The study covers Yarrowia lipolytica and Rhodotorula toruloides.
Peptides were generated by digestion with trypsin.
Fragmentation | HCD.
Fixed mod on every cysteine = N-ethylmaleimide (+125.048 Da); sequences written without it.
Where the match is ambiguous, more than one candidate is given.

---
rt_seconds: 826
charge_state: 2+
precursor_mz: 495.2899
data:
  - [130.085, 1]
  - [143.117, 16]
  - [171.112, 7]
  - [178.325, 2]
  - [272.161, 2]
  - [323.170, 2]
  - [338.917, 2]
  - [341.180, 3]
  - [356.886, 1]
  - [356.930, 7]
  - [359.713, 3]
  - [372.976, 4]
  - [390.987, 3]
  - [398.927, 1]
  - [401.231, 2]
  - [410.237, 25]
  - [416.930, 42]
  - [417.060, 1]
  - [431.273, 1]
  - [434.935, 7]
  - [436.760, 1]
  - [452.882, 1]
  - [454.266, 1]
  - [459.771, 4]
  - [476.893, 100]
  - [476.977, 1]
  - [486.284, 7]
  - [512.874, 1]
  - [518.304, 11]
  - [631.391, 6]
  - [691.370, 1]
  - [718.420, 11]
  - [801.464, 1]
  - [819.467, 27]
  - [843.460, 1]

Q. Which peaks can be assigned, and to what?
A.
- y(1)-NH3, 130.085
- a(2), 143.117
- b(2), 171.112
- b(3), 272.161
- b(4)-H2O, 341.180
- y(6)++, 359.713
- y(7)-H2O++, 401.231
- y(7)++, 410.237
- y(3), 431.273
- b(5)-H2O, 454.266
- y(8)++, 459.771
- precursor-H2O++, 486.284
- y(4), 518.304
- y(5), 631.391
- y(6), 718.420
- y(7)-H2O, 801.464
- y(7), 819.467
- b(8), 843.460

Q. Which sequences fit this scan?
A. AVTSISQRK, 0.99

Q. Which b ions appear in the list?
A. b2, b3 and b8.